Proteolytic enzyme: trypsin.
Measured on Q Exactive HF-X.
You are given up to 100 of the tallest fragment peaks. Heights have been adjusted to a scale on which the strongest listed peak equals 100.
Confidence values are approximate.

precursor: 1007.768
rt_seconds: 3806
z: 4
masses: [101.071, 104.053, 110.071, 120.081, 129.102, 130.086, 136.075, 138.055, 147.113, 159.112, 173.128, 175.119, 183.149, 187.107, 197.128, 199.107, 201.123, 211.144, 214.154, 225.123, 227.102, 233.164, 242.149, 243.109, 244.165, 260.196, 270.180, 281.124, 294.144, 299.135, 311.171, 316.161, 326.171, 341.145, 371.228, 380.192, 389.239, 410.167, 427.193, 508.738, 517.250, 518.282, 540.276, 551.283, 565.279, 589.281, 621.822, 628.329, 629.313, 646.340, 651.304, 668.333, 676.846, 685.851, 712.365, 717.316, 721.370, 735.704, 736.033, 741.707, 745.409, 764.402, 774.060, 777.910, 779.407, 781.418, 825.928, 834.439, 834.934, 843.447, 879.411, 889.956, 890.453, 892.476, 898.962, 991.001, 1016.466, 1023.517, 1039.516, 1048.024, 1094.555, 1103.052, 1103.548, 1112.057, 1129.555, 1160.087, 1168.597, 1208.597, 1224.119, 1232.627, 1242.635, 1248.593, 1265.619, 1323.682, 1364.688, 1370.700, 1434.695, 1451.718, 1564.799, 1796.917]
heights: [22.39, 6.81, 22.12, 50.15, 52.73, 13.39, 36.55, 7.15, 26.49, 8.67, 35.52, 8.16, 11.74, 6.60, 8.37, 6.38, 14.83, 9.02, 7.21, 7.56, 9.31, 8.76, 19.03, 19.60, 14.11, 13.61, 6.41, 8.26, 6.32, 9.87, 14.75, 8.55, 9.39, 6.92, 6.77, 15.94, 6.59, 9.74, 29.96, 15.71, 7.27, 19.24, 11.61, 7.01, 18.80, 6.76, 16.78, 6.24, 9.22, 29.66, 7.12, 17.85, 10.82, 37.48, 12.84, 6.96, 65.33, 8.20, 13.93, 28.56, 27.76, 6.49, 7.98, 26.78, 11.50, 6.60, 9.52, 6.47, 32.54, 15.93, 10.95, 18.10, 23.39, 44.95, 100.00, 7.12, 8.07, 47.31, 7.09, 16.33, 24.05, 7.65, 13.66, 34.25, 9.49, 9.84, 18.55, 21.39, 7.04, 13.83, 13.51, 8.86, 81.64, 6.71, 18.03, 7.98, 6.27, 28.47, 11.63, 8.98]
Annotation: 147.113 -> y1 +K | 260.196 -> y2 +L | 389.239 -> y3 +E | 518.282 -> y4 +E | 646.340 -> y5 +Q | 745.409 -> y6 +V | 892.476 -> y7 +F | 1023.517 -> y8 +M | 1094.555 -> y9 +A | 1208.597 -> y10 +N | 1265.619 -> y11 +G | 1364.688 -> y12 +V | 1451.718 -> y13 +S | 1564.799 -> y14 +L | 380.192 -> b3 +EIH | 517.250 -> b4 +H | 879.411 -> b7 +SFQ | 1016.466 -> b8 +H | 508.738 -> b8^2 | 1129.555 -> b9 +L | 565.279 -> b9^2 | 1242.635 -> b10 +L | 621.822 -> b10^2 | 1370.700 -> b11 +Q | 685.851 -> b11^2 | 721.370 -> b12^2 +A | 777.910 -> b13^2 +L | 834.934 -> b14^2 +N | 1796.917 -> b15 +Q | 898.962 -> b15^2 | 991.001 -> b17^2 +PS | 1048.024 -> b18^2 +N | 1112.057 -> b19^2 +Q | 741.707 -> b19^3 | 1168.597 -> b20^2 +L | 779.407 -> b20^3 | 1232.627 -> b21^2 +Q | 129.102 -> y1-H2O | 130.086 -> y1-NH3 | 371.228 -> y3-H2O | 628.329 -> y5-H2O | 629.313 -> y5-NH3 | 1248.593 -> y11-NH3 | 1434.695 -> y13-NH3 | 225.123 -> b2-H2O | 676.846 -> b11-H2O^2 | 712.365 -> b12-H2O^2 | 825.928 -> b14-H2O^2 | 889.956 -> b15-H2O^2 | 890.453 -> b15-NH3^2 | 1039.516 -> b18-NH3^2 | 1103.052 -> b19-H2O^2 | 1103.548 -> b19-NH3^2 | 1160.087 -> b20-NH3^2 | 1224.119 -> b21-NH3^2 | 1323.682 -> b23-H2O^2 | 159.112 -> internal SV-CO | 173.128 -> internal LS-CO | 187.107 -> internal SV | 201.123 -> internal LS | 214.154 -> internal LQ-CO | 242.149 -> internal LQ | 243.109 -> internal NQ | 281.124 -> internal PSN-H2O | 299.135 -> internal PSN | 427.193 -> internal NQPS | 540.276 -> internal PSNQL | 668.333 -> internal PSNQLQ | 101.071 -> imm. Q | 104.053 -> imm. M | 110.071 -> imm. H | 120.081 -> imm. F
Ranked matches:
1. EIHHSFQHLLQALNQPSNQLQLSVGNAMFVQEELK (confidence 98%)
Formula: C178H279N51O54S
Bonds covered: 29 of 34
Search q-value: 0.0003
Precursor neutral mass: 4027.043 Da
Stretches of unproven order: E1-H3, S5-Q7, P16-S17